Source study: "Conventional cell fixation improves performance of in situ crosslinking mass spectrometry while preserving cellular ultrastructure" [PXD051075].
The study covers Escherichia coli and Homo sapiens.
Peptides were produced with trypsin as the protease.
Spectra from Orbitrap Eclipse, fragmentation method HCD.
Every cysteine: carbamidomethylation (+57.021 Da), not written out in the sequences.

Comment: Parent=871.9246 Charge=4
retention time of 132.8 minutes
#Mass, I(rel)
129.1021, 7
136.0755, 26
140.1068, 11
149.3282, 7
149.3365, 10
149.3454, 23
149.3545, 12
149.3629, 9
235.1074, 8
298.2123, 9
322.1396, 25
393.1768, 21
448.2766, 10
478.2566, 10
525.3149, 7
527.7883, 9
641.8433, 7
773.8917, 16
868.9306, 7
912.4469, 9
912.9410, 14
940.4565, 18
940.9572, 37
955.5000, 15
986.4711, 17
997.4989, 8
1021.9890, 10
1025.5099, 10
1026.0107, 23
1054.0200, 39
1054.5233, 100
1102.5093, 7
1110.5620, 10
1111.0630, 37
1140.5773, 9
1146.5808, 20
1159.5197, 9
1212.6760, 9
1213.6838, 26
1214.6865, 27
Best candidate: LK[+56.0262]YQHTGAVLDCAFYDPTHAWSGGLDHQLK (less likely)
Fragment assignments: 129.1021 is y_1-H2O, 136.0755 is immonium Y, 298.2123 is b_2, 478.2566 is b_8++, 525.3149 is y_4, 527.7883 is b_9++, 641.8433 is b_11++, 773.8917 is y_14++, 912.4469 is b_15++, 912.9410 is y_16++, 955.5000 is b_8, 986.4711 is y_17++, 1021.9890 is y_18++, 1140.5773 is y_10, 1159.5197 is y_20++